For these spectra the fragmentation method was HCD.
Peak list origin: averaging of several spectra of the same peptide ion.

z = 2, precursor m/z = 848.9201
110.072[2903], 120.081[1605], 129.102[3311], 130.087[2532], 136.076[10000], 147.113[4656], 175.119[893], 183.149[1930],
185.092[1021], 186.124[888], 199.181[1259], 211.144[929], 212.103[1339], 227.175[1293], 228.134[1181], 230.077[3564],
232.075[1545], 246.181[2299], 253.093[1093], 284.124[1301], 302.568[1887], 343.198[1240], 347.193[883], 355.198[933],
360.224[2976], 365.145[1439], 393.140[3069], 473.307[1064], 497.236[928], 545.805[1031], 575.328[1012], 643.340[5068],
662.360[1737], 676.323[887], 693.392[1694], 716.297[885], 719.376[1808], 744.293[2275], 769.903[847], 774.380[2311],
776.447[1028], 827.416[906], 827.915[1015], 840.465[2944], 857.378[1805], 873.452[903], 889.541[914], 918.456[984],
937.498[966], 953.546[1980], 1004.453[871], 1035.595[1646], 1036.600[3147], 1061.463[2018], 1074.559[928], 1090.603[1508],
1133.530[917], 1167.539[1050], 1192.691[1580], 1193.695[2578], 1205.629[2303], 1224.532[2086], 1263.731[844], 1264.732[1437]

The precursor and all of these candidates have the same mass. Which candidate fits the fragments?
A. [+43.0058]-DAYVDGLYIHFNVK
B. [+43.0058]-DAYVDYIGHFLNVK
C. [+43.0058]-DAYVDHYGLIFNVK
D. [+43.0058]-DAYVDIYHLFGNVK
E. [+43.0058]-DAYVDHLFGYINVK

Answer: E

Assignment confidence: 0.99
Marked peaks:
  110.072 imm. H
  120.081 imm. F
  129.102 y1-H2O
  130.087 y1-NH3
  136.076 imm. Y
  147.113 y1
  228.134 int IN
  230.077 b2
  246.181 y2
  253.093 int DH
  343.198 y3-NH3
  360.224 y3
  365.145 a3
  393.140 b3
  473.307 y4
  545.805 y9^2
  693.392 y6
  716.297 a6
  744.293 b6
  769.903 y13^2
  840.465 y7
  857.378 b7
  953.546 y8
  1004.453 b8
  1061.463 b9
  1090.603 y9
  1205.629 y10
  1224.532 b10